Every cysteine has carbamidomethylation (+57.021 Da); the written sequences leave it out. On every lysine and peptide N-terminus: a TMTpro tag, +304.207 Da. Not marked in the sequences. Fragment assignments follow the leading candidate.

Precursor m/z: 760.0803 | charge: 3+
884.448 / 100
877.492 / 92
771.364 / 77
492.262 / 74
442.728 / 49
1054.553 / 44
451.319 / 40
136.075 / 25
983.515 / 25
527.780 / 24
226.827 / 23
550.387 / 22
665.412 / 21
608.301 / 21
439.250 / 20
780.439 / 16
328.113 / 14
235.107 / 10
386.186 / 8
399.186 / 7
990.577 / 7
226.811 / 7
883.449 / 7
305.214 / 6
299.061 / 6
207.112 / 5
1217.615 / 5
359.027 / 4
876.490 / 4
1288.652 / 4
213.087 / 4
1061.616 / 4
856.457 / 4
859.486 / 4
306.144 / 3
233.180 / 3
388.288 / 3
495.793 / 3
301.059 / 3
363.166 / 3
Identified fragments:
451.319	y1
550.387	y2
665.412	y3
780.439	y4
877.492	y5
439.250	y5 2+
990.577	y6
495.793	y6 2+
1061.616	y7
608.301	b3
771.364	b4
884.448	b5
983.515	b6
1054.553	b7
1217.615	b8
1288.652	b9
859.486	y5-H2O
856.457	a5
207.112	internal-AY-CO
213.087	internal-PD
235.107	internal-AY
306.144	internal-AYA
328.113	internal-PDD
136.075	immonium Y
305.214	whole tag
Suggested sequence: MGDYIVAYALPDDVK (almost certain, 99%)
Modified residues: only the fixed ones
Formula: C92[13C]14H166N18[15N]4O30S
Calculated mass: 2277.2212 Da
Error: -0.9 ppm
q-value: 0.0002
Measured neutral mass: 2277.219 Da
Residues whose order the peaks leave open: M1-D3

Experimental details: The digestion used trypsin. Tandem mass spectra were obtained on Orbitrap Fusion Lumos.